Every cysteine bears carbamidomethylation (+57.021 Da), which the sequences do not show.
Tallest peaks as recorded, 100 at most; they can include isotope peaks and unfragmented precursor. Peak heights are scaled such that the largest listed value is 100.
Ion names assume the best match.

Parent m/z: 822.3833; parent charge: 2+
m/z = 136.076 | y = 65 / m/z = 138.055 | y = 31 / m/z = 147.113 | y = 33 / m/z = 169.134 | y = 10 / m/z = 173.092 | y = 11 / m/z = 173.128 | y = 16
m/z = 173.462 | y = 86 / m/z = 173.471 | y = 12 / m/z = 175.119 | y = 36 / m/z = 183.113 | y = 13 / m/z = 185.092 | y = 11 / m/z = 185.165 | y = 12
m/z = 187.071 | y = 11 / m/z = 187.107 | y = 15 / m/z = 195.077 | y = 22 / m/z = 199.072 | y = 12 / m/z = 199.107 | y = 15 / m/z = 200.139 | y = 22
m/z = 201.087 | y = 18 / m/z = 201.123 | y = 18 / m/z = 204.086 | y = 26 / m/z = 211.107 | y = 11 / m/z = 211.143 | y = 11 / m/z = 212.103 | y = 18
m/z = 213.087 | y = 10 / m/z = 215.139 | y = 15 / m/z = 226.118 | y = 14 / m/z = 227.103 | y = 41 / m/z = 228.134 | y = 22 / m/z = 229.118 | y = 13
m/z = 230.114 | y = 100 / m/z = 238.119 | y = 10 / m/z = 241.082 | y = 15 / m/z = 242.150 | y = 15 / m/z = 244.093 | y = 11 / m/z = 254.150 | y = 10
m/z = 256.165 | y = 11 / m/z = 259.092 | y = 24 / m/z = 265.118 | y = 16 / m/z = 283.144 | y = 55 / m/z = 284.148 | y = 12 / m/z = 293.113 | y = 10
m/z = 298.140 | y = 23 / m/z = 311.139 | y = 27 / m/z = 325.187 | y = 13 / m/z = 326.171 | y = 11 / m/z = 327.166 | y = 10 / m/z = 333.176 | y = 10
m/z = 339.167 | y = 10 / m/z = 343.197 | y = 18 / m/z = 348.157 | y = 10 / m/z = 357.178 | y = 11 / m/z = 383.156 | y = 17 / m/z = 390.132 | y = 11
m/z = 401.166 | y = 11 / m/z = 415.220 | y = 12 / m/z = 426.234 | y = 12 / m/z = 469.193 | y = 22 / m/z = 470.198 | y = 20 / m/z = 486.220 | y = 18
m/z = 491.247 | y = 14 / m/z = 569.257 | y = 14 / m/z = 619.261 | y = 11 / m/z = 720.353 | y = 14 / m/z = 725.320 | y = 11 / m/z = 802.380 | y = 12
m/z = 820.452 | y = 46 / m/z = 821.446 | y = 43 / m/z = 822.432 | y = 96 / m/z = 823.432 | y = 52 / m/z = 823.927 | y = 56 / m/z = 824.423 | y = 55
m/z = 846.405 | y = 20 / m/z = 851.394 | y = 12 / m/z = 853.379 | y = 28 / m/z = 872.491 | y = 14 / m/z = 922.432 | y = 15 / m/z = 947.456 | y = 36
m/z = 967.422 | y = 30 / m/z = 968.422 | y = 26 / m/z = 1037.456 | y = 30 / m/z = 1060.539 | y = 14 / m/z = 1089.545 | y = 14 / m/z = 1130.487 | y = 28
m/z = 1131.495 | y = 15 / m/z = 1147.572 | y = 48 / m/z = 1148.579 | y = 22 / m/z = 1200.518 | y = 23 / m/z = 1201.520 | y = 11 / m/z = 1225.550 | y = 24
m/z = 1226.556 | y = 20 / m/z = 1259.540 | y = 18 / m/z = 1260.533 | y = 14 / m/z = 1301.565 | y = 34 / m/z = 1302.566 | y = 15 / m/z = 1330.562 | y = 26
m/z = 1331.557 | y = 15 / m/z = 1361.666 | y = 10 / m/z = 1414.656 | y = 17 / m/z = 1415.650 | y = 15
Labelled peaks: 147.11: y1 +K, 333.18: y3 +GE, 491.25: y5 +GT, 720.35: y7 +TQ, 851.39: y8 +M, 922.43: y9 +A, 1037.46: y10 +D, 1200.52: y11 +Y, 1301.57: y12 +T, 1414.66: y13 +L, 230.11: b2 +TQ, 343.20: b3 +L, 212.10: b2-H2O, 213.09: b2-NH3, 325.19: b3-H2O, 326.17: b3-NH3, 426.23: b4-H2O, 136.08: imm Y, 1201.52: y11+i, 1302.57: y12+i, 1415.65: y13+i
Proposed peptide: TQLTYDAMTQGTGEK - 99%
Elemental formula: C68H110N18O27S | Calculated mass: 1642.7509 Da | Error: +0.7 ppm | Intensity explained: 22% | Cleavages seen: 10 of 14 | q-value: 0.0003 | Measured neutral mass: 1642.752 Da | Residues whose order the peaks leave open: T1-Q2, T9-Q10, G11-T12, G13-E14

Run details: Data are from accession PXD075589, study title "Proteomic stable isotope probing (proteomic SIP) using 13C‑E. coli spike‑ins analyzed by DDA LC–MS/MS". Experimental condition: organism: mouse gut microbiome with Escherichia coli spike-in; material: feces peptides spiked with E. coli peptides; treatment: 13C-labeled E. coli peptide spike-in; dose: 2 atom% 13C. enzyme=trypsin. Peptides were fragmented with HCD and the spectra were recorded on Orbitrap Fusion.